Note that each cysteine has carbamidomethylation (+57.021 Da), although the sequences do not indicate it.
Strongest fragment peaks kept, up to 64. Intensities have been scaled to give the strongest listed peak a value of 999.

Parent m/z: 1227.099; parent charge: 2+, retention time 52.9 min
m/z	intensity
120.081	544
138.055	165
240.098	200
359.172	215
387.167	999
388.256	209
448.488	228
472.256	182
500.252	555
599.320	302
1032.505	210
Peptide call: [-17.0265]-QQFLVYCEIDATGNGWTVLQK - 90%
Molecular formula: C111H165N27O34S; Intensity explained: 84%; Bond coverage: 5 of 20; Taxon: Equus caballus; Precursor neutral mass: 2452.183 Da
Interpreted peaks: 120.081 -> immonium F, 240.098 -> b2, 359.172 -> a3, 387.167 -> b3, 388.256 -> y3, 472.256 -> a4, 500.252 -> b4, 599.320 -> b5

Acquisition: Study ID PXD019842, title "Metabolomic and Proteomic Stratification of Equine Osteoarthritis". The sample analysed here came from Equus caballus. Recorded for this sample: material: synovial fluid; extract: native (no depletion). Proteins were digested with trypsin. Measurements were performed with Q Exactive as the instrument.